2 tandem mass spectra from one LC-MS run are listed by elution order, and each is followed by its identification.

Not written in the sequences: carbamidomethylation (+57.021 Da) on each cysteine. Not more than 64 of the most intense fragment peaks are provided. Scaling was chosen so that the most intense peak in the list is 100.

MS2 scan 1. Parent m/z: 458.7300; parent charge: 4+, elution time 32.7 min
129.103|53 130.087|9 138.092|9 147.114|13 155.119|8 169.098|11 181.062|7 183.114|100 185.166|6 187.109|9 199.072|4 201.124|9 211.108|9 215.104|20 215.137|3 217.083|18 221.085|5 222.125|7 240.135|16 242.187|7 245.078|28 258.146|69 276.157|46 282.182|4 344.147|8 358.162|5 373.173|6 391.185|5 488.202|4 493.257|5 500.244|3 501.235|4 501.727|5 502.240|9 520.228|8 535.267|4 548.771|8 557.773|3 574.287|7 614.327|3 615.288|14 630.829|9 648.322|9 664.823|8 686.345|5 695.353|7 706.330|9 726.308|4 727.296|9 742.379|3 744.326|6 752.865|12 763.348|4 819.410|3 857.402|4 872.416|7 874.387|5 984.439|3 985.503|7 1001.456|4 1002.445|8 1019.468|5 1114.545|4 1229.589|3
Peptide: EVVDELKQQN[Deamidated]KEDEK
Conf.: 0.95
Molecular formula: C76H126N20O32; Mass error: +3.4 ppm; Protein: EPM2A-interacting protein 1 (EPM2AIP1, Q7L775); Protein positions: 439-453; Precursor neutral mass: 1830.891 Da; Order taken from the database: E1-V2
Explained peaks: y(1)-H2O = 129.10, y(1)-NH3 = 130.09, y(1) = 147.11, a(2) = 201.12, b(2)-H2O = 211.11, y(2)-H2O = 258.15, y(2) = 276.16, int VDE = 344.15, int DEL = 358.16, y(3)-H2O = 373.17, y(3) = 391.19, int N[Deamidated]KED = 488.20, y(8)-H2O²⁺ = 501.24, y(8)-NH3²⁺ = 501.73, y(12)³⁺ = 502.24, y(4) = 520.23, y(13)³⁺ = 535.27, y(9)²⁺ = 574.29, y(10)²⁺ = 630.83, y(5) = 648.32, y(11)-H2O²⁺ = 686.35, y(11)²⁺ = 695.35, y(12)²⁺ = 752.87, y(6) = 763.35, y(7)-NH3 = 874.39, y(8)-H2O = 1001.46, y(8)-NH3 = 1002.45, y(8) = 1019.47

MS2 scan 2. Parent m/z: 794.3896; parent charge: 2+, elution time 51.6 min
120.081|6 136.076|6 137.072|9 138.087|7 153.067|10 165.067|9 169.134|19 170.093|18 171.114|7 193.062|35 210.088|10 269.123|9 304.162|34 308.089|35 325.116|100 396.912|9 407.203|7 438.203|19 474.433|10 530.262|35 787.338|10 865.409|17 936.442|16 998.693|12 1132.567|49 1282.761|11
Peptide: [Acetyl]-QGDLPVASFTPEER
Conf.: 0.90
Molecular formula: C69H106N18O25; Mass error: +4.4 ppm; Protein: EPM2A-interacting protein 1 (EPM2AIP1, Q7L775); Protein positions: 83-96; Precursor neutral mass: 1586.765 Da; Order taken from the database: Q1-L4, P5-V6, S8-T10, P11-E12, E13-R14
Explained peaks: immonium F = 120.08, int VA = 171.11, b(2)-H2O = 210.09, y(2) = 304.16, b(3)-H2O = 325.12, b(4)-H2O = 438.20, y(4) = 530.26, y(7) = 865.41, y(8) = 936.44, y(10) = 1132.57

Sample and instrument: Sample from Homo sapiens. Proteins were digested with trypsin. Fragmented by HCD.